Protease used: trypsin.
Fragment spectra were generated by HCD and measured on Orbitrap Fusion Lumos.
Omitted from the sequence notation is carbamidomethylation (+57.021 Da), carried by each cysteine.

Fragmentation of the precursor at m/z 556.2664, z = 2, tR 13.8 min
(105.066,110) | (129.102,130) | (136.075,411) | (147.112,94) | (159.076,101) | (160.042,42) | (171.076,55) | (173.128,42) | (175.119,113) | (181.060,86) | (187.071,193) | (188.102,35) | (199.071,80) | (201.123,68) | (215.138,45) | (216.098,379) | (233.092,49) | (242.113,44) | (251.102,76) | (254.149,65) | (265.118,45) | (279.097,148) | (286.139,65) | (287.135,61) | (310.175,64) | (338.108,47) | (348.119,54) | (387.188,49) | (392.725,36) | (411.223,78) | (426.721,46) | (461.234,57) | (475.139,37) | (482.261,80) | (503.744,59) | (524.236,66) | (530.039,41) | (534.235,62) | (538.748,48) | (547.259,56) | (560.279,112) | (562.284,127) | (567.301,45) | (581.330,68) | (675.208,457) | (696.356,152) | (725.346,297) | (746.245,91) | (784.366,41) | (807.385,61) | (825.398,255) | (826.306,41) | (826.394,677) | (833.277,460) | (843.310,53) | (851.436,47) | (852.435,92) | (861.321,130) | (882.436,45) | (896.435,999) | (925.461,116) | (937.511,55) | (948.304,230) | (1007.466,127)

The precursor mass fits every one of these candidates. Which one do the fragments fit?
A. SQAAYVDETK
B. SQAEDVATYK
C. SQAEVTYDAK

Result: B, SQAEDVATYK. b and y ions matched in the spectrum: 5 for A, 10 for B and 6 for C.

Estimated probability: 0.99
Identified fragments: 147.112 [y1+] | 310.175 [y2+] | 411.223 [y3+] | 482.261 [y4+] | 581.330 [y5+] | 696.356 [y6+] | 825.398 [y7+] | 896.435 [y8+] | 216.098 [b2+] | 287.135 [b3+] | 129.102 [y1-H2O+] | 807.385 [y7-H2O+] | 1007.466 [y9-NH3+] | 503.744 [y9-H2O++] | 199.071 [b2-NH3+] | 188.102 [a2+] | 547.259 [precursor-H2O++] | 286.139 [DVA internal] | 387.188 [DVAT internal] | 136.075 [imm. Y]